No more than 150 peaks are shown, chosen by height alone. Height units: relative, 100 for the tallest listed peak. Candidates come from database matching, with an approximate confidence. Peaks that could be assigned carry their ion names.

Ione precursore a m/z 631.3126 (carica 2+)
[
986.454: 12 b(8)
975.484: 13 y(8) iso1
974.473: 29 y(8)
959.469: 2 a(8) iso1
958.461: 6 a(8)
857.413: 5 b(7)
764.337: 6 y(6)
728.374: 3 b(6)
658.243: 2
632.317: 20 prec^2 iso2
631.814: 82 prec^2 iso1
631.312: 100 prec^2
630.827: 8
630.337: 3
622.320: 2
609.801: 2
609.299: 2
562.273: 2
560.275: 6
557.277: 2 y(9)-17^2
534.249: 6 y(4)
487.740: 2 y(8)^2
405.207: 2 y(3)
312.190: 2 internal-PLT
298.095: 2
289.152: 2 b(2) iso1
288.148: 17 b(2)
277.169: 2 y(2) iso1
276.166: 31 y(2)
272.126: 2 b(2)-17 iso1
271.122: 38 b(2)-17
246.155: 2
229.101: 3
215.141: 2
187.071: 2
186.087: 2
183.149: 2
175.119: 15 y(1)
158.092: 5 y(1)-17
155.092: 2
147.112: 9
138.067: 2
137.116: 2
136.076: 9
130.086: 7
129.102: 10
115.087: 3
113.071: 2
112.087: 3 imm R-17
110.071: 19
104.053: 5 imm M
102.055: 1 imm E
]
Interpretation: MRPLTEEETR
Confidence in the match: 99%
Close rivals: none in contention
Mods: none
Calculated monoisotopic mass: 1260.6132 Da
Mass error: -2.1 ppm
Explained intensity: 79%
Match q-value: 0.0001
Protein's organism: Homo sapiens
Measured neutral mass: 1260.611 Da
Order taken from the database: M1-R2, P3-L4, T5-E6

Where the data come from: Sample origin: Homo sapiens. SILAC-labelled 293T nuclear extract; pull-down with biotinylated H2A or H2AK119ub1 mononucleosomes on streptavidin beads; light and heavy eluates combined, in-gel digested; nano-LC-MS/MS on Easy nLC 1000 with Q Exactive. Sample details: strain: HEK293T; material: nuclear extract pull-down; extract: mononucleosome pull-down, in-gel digest; bait: H2AK119ub1 mononucleosome and unmodified H2A mononucleosome mixed. The proteins underwent trypsin digestion. Setup: Q Exactive, HCD.